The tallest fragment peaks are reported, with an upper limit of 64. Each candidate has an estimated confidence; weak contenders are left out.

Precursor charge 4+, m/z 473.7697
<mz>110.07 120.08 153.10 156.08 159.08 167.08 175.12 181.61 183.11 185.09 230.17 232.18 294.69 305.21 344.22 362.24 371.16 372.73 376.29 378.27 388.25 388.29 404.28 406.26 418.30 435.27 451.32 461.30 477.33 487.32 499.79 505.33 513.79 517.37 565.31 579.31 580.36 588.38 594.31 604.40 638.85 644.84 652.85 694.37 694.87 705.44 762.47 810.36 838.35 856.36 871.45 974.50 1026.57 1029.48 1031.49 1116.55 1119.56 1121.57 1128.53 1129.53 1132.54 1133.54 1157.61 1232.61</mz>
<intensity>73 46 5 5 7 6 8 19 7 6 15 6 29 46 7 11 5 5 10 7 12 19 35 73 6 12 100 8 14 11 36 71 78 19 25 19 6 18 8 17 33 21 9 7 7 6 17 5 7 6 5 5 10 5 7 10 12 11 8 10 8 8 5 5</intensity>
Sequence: (+304.21)-TVVTGIEMFHK(+304.21) with a sodium ion in place of a proton (+21.982 Da) (unlocalised)
Conf.: highly likely, 90%
Taxon: Homo sapiens
Labelled peaks: imm H 110.07 | imm F 120.08 | int TG 159.08 | y2++ 294.69 | cleaved tag 305.21 | a1+ 378.27 | b1+ 406.26 | y1+ 451.32 | a2+ 477.33 | b2-H2O+ 487.32 | b2+ 505.33 | y2+ 588.38 | y7++ 594.31 | b3+ 604.40 | y8++ 644.84 | y9++ 694.37 | y9++ isotope 694.87 | b4+ 705.44 | b5+ 762.47 | b7+ 1026.57 | b8+ 1157.61

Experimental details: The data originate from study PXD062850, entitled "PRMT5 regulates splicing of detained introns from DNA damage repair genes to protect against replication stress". Sample from Homo sapiens. Conditions of this sample: material: Merkel cell carcinoma cells. Proteins were digested with trypsin. These are HCD spectra acquired on Orbitrap Eclipse.